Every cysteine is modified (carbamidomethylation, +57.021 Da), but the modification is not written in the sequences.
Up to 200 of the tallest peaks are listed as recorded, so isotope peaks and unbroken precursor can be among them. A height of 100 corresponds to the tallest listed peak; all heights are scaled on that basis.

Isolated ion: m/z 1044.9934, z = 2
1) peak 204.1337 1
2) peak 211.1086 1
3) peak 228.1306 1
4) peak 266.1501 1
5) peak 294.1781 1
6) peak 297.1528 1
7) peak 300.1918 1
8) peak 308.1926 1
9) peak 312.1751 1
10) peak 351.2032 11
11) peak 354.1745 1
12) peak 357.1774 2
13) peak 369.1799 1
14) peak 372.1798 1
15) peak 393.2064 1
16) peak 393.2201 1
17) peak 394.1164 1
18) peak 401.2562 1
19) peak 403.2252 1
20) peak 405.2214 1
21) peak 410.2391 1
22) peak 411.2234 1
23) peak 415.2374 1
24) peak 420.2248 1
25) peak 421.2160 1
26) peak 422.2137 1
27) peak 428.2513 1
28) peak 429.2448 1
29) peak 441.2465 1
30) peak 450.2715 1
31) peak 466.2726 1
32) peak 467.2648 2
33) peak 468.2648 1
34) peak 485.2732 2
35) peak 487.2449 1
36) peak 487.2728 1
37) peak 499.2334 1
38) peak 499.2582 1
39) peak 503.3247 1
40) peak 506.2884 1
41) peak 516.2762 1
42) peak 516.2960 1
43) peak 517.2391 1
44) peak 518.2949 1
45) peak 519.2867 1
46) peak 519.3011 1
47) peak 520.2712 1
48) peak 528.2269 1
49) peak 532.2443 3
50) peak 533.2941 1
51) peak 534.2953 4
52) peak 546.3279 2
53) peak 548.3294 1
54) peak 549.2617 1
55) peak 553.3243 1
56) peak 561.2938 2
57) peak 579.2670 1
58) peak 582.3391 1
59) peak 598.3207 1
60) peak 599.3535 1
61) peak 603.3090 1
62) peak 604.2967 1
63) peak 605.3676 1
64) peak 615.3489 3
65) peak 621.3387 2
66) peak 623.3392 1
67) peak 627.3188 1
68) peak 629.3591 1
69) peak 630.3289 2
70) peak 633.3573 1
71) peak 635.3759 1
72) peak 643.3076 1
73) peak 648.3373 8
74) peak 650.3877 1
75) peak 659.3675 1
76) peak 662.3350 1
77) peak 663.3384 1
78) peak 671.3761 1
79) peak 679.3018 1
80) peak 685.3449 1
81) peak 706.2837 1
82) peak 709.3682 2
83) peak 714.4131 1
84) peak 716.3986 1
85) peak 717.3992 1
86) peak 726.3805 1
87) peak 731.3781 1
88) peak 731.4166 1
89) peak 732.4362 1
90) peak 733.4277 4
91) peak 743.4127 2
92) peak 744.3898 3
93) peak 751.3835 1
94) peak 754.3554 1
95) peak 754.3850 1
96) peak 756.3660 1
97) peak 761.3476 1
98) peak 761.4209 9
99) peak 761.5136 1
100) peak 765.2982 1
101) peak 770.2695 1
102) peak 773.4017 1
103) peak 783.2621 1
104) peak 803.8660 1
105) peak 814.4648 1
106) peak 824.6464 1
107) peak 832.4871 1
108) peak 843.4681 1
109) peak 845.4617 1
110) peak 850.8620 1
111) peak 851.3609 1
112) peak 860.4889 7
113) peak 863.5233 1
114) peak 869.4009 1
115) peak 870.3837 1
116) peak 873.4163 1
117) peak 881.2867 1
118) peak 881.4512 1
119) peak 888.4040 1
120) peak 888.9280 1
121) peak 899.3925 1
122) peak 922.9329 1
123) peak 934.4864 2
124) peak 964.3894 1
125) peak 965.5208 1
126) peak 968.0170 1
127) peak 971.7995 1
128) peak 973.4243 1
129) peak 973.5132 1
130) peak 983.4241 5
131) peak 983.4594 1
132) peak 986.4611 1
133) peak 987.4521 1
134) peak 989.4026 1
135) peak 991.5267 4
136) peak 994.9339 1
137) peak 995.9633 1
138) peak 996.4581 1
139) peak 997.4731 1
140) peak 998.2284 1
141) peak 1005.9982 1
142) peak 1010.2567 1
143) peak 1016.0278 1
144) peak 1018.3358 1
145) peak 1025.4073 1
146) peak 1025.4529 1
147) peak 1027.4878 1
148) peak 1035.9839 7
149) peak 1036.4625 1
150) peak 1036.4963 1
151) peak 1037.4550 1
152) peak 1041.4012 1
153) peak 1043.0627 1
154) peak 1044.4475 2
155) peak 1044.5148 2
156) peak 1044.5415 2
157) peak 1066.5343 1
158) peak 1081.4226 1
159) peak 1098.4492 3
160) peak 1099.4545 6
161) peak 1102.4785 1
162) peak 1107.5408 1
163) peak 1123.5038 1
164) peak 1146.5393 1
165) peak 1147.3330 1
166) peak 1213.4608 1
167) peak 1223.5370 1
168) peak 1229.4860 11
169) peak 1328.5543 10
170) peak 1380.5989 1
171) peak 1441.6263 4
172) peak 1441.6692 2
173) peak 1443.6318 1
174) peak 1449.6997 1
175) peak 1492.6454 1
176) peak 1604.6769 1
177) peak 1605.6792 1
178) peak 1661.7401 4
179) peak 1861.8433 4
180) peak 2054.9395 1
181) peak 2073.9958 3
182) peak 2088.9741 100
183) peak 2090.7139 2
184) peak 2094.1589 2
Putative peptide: VQSLGYIVMDDCSGNVFGK, 99%
Mods: only the fixed ones
Precursor mass error: +3.2 ppm
Intensity explained: 64%
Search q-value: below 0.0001
Measured neutral mass: 2087.972 Da
Peaks accounted for:
ion	m/z
precursor	2088.9741
y3	351.2032
y11	1229.4860
y12	1328.5543
b7	761.4209
b6	648.3373
b8	860.4889
precursor-18(2+)	1035.9839
y9	983.4241
y15	1661.7401
y13	1441.6263
a7	733.4277
y17	1861.8433
b9	991.5267
b7-17	744.3898
y10	1098.4492
b7-18	743.4127
y6	621.3387
b5	485.2732
b6-18	630.3289
b5-18	467.2648
precursor-17(2+)	1036.4625
b3-18	297.1528
b4-18	410.2391
b8-17	843.4681
a8	832.4871
b2	228.1306
y4	450.2715
y2	204.1337
b2-17	211.1086
b4	428.2513
b4-17	411.2234
b5-18 isotope	468.2648
y10-17	1081.4226
y18-18(2+)	986.4611
b9-18	973.5132

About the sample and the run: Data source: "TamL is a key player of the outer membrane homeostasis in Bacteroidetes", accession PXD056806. Organism: Flavobacterium johnsoniae. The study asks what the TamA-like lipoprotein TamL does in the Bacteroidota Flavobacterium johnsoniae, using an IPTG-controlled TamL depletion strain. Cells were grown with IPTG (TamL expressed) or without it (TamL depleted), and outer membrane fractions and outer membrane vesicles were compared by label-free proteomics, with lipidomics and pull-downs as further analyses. The digestion used trypsin. Acquisition was done on timsTOF Pro.